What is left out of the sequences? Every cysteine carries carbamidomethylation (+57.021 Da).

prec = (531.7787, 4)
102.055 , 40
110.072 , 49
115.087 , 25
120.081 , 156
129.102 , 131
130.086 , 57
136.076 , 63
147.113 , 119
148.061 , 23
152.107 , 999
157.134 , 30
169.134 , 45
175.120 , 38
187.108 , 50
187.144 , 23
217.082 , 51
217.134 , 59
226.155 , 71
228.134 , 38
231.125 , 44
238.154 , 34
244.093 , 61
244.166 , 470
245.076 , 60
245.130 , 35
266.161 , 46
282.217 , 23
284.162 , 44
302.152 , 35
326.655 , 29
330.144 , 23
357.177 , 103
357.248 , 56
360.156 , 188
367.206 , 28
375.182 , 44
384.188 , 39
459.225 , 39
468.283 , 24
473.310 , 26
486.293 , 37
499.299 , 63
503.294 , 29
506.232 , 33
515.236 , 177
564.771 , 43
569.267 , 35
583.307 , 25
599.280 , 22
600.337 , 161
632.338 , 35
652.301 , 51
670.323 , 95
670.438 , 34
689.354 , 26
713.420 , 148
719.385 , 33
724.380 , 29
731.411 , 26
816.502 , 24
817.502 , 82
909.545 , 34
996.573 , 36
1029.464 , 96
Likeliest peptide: KHTSDTPFDVSK[+68.0262]LNELPK - firm, 99%
Mods: crotonylation on K12
Elemental formula: C95H150N24O31
Calculated mass: 2123.0899 Da
Share of listed intensity explained: 62%
Cleavages seen: 14 of 17
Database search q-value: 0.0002
Protein match: L-asparaginase 2 (ansB, P00805)
Position in protein: 218-235
Annotation: imm E 102.06, imm H 110.07, imm F 120.08, y1-H2O 129.10, y1-NH3 130.09, y1 147.11, internal-VS 187.11, internal-DT 217.08, internal-PF-CO 217.13, y2-H2O 226.16, internal-LN 228.13, internal-NE 244.09, y2 244.17, internal-PF 245.13, b2 266.16, internal-SK[+68.0262] 284.16, b6-H2O 2+ 326.66, internal-LNE 357.18, y3 357.25, internal-PFD 360.16, b3 367.21, b7-H2O 2+ 375.18, b7 2+ 384.19, internal-PFDV 459.23, y4-H2O 468.28, y4 486.29, b9-H2O 2+ 506.23, b9 2+ 515.24, b10 2+ 564.77, b5 569.27, y5-NH3 583.31, b11-H2O 2+ 599.28, y5 600.34, b6-H2O 652.30, b6 670.32, y6 713.42, y12-NH3 2+ 719.39, y7 909.55, y8 996.57, b9 1029.46

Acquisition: Sample: Escherichia coli. Experimental condition: material: whole-cell protein; genotype: wild type; extract: crotonyl-lysine peptide enrichment. Digested with trypsin. The fragmentation method was HCD, and the measurements were made on Q Exactive.